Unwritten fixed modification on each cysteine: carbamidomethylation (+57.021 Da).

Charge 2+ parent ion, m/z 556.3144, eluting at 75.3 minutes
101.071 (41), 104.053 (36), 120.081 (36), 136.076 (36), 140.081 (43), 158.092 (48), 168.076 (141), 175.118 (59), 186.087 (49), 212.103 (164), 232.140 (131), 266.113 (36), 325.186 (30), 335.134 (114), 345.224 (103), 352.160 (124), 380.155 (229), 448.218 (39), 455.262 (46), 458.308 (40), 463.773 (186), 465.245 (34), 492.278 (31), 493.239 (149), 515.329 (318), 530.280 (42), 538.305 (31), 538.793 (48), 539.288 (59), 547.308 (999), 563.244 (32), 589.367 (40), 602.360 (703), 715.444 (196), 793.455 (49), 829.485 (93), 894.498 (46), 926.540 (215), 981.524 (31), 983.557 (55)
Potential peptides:
1. QGPNLSGLLGR	99%
PTMs: none
Calculated mass: 1110.6146 Da
Matched intensity: 82%
Bond coverage: 10 of 10
Fragment ions:
175.118 → y1
232.140 → y2
345.224 → y3
458.308 → y4
515.329 → y5
602.360 → y6
715.444 → y7
829.485 → y8
926.540 → y9
463.773 → y9++
983.557 → y10
186.087 → b2
455.262 → y9-NH3++
168.076 → b2-H2O
266.113 → b3-NH3
380.155 → b4-NH3
493.239 → b5-NH3
101.071 → a1
158.092 → a2
547.308 → prec-H2O++
212.103 → int(PN)
325.186 → int(PNL)

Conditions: Organism of origin: Marchantia polymorpha. The sample: run type: fraction series; material: thallus with rhizoids; pooled conditions: Tak-1, Tak-2, Mpfer-1, Mpmri-1; extract: strong cation exchange fractionation; fraction: SCX fraction 8. The sample was digested using trypsin. Fragmentation was carried out by HCD, with Q Exactive Plus as the instrument.